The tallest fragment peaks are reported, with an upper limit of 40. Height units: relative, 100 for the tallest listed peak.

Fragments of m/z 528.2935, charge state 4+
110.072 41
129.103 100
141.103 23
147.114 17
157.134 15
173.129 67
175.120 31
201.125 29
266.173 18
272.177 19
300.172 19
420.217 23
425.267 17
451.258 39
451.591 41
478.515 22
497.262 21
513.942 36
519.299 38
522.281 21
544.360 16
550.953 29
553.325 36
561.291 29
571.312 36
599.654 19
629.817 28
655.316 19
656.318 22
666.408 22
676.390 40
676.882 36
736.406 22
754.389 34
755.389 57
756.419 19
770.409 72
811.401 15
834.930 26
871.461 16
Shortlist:
1. SILKEPAIHQFAEDSIRR (prob. 0.99)
Elemental formula: C93H152N28O28; Intensity explained: 36%; Bond coverage: 9 of 17; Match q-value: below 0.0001; Taxon: Acididesulfobacillus acetoxydans; Order taken from the database: S1-I2, P6-I8, F11-D14, S15-R17
Peak labels:
110.072 41 H immonium
129.103 100 n/a
141.103 23 n/a
147.114 17 n/a
157.134 15 n/a
173.129 67 a2
175.120 31 y1
201.125 29 b2
266.173 18 y4^2
272.177 19 n/a
300.172 19 n/a
420.217 23 y10^3
425.267 17 n/a
451.258 39 n/a
451.591 41 n/a
478.515 22 n/a
497.262 21 y8^2
513.942 36 y13^3
519.299 38 n/a
522.281 21 n/a
544.360 16 n/a
550.953 29 n/a
553.325 36 n/a
561.291 29 y9^2
571.312 36 n/a
599.654 19 y15^3
629.817 28 y10^2
655.316 19 n/a
656.318 22 n/a
666.408 22 n/a
676.390 40 n/a
676.882 36 n/a
736.406 22 n/a
754.389 34 n/a
755.389 57 n/a
756.419 19 n/a
770.409 72 y13^2
811.401 15 n/a
834.930 26 y14^2
871.461 16 n/a

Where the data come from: organism=Acididesulfobacillus acetoxydans. Digestion: trypsin. Spectra from Orbitrap Exploris 480, fragmentation method HCD.